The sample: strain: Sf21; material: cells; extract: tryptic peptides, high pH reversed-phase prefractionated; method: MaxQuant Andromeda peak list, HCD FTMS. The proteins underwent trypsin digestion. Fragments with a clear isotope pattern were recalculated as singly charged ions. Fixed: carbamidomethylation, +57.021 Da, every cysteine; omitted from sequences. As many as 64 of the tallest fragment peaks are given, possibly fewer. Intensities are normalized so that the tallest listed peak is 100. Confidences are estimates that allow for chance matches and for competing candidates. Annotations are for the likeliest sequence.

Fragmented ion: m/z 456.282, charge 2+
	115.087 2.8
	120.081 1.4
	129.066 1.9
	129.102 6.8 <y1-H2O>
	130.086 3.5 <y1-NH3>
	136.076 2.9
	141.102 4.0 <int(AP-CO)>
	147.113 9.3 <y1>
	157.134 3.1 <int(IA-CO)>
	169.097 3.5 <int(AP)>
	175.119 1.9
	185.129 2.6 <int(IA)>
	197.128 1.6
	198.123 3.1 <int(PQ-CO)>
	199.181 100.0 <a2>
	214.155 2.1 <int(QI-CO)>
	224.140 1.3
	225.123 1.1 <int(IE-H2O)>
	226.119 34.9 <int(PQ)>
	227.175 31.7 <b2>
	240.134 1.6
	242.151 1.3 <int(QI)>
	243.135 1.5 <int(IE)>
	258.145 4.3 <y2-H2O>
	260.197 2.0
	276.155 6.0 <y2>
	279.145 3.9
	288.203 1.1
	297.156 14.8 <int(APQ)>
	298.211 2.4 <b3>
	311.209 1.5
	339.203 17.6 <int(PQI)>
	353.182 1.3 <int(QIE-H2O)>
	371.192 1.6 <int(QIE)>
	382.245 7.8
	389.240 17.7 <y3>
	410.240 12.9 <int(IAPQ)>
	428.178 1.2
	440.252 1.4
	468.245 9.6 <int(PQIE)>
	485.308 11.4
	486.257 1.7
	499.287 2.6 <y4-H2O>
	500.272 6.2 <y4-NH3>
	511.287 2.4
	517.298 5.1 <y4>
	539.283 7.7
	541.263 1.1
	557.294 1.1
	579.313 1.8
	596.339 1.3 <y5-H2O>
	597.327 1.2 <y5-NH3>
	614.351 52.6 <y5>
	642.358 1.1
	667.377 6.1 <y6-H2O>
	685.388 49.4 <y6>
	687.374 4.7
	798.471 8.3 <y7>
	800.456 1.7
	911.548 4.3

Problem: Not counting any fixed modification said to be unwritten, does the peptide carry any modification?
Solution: No modification to report.

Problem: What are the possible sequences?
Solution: IIAPQIEK
Probability: 99%

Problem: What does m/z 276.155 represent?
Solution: The signal at m/z 276.155 corresponds to y2, namely the last 2 residues (EK), charge 1+.